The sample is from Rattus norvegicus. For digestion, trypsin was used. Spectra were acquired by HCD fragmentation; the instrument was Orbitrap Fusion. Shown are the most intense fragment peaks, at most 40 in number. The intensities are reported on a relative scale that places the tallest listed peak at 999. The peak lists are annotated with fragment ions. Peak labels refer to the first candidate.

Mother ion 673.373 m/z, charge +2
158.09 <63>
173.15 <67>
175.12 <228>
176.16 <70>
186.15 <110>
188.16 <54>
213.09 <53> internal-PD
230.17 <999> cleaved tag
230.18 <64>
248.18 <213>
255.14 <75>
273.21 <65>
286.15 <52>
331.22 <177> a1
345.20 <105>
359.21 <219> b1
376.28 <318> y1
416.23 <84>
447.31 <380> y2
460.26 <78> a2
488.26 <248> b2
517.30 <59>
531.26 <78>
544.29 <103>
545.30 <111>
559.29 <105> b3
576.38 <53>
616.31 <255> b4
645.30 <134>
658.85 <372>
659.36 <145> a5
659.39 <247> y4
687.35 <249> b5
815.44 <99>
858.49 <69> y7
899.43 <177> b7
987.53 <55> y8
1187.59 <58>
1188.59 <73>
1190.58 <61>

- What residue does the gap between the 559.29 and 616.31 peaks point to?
  gap=57.02; residue=glycine (G); residue mass=57.02

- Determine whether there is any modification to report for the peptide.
  Yes, report a TMT 6/10/11-plex tag on the N-terminus and a TMT 6/10/11-plex tag on K9.

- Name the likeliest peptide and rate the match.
  1. [TMT6plex]-EEAGAPDAK[TMT6plex], probability 99%

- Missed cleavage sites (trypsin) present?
  None.

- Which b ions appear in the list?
  b1, b2, b3, b4, b5 and b7.

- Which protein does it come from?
  Arf-GAP with GTPase, ANK repeat and PH domain-containing protein 2 (Agap2, Q8CGU4), residues 453 to 461.

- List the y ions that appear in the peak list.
  y1, y2, y4, y7 and y8.